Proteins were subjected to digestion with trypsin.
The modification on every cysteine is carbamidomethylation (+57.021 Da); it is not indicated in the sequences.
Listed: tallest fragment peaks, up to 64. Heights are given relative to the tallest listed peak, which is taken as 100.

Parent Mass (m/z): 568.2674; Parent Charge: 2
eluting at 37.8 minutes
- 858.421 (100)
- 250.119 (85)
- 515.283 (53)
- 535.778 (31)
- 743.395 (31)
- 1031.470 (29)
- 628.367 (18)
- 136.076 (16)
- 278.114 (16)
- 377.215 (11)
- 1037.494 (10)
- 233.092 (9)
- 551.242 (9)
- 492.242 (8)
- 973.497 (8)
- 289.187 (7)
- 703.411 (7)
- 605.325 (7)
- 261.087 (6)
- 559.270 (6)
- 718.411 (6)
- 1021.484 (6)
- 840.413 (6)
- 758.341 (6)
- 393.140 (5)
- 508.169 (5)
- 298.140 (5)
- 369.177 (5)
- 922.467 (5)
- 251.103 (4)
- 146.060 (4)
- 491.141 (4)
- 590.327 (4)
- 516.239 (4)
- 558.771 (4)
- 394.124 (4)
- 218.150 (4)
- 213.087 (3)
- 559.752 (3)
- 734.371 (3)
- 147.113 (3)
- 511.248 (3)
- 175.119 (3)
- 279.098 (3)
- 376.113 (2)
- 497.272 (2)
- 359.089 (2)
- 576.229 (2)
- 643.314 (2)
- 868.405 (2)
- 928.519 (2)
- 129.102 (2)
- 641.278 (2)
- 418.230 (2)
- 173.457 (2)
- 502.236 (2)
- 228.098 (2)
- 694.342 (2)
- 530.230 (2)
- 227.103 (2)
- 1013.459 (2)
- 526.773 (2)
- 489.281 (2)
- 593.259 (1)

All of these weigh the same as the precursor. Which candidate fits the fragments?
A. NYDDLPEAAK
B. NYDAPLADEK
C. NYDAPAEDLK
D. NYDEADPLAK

Choice A (NYDDLPEAAK).

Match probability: 0.99
What each peak is:
858.421: y8
250.119: a2
515.283: y5
743.395: y7
628.367: y6
136.076: imm. Y
278.114: b2
289.187: y3
261.087: b2-NH3
1021.484: y9
840.413: y8-H2O
393.140: b3
508.169: b4
298.140: internal PEA
369.177: internal PEAA
251.103: internal YD-CO
491.141: b4-NH3
394.124: internal YDD
218.150: y2
559.752: parent-NH3(2+)
147.113: y1
511.248: y9(2+)
279.098: internal YD
376.113: b3-NH3
497.272: y5-H2O
129.102: y1-H2O
418.230: y4
502.236: y9-H2O(2+)
227.103: internal PE